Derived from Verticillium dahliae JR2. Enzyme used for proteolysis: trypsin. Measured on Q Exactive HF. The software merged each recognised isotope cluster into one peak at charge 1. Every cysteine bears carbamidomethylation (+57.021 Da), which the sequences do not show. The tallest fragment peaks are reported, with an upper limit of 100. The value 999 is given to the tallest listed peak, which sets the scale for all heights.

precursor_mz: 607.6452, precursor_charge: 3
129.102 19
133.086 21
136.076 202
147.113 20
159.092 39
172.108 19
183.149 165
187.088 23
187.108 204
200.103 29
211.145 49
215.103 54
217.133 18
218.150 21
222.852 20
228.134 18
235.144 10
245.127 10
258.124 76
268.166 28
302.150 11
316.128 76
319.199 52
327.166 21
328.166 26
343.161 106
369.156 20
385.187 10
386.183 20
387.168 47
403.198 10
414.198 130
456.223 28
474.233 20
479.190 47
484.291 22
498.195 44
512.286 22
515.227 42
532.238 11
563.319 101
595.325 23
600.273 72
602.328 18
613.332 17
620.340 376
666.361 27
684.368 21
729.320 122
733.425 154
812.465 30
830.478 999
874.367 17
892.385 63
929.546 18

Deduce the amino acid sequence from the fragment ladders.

The 3+ precursor ion, m/z 607.6452, has neutral mass 1819.914 Da.

The y ladder begins at 19.018 (water plus a proton) and is read from the C-terminus:
y1 147.113: +128.095 = K
y2 218.150: +71.037 = A
y3 319.199: +101.049 = T
y5 563.319: +244.120 = a mass that would fit F + P, or L/I + M
y6 620.340: +57.021 = G
y7 733.425: +113.085 = L/I
y8 830.478: +97.053 = P
y9 929.546: +99.068 = V
Going from the last y ion to the whole peptide (MH+): 891.38 = a gap, not read here

b ladder as read from the N-terminus, with a proton (1.007) as the base:
b2 215.103: +214.096 = a mass that would fit D + V
b3 343.161: +128.058 = Q
b4 414.198: +71.037 = A
b5 600.273: +186.075 = W
b6 729.320: +129.047 = E
b7 892.385: +163.065 = Y

These singly charged ions give only part of the sequence: [214.096 Da]QAWEYVPLG[244.120 Da]TAK. I and L are not distinguished.

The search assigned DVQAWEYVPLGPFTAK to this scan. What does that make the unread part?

The gap of 214.096 is DV, calculated 214.095.
The gap of 244.120 is PF, calculated 244.121.
Peptide mass: 1819.914 Da (calculated).

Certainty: very high, 99%
Fragment annotation: y1 = 147.11, y2 = 218.15, y3 = 319.20, y5 = 563.32, y6 = 620.34, y7 = 733.43, y8 = 830.48, y9 = 929.55, b2 = 215.10, b3 = 343.16, b4 = 414.20, b5 = 600.27, b6 = 729.32, b7 = 892.39, y1-H2O = 129.10, y6-H2O = 602.33, y8-H2O = 812.47, b7-H2O = 874.37, a2 = 187.11, int QA-CO = 172.11, int PL-CO = 183.15, int QA = 200.10, int PL = 211.15, int PF-CO = 217.13, int VQ = 228.13, int PF = 245.13, int AW = 258.12, int PLG = 268.17, int GPF = 302.15, int WE = 316.13, int AWE-H2O = 369.16, int QAW = 386.18, int AWE = 387.17, int GPFT = 403.20, int WEY = 479.19, int PLGPF = 512.29, int QAWE = 515.23, int PLGPFT = 613.33, imm(Y) = 136.08, imm(W) = 159.09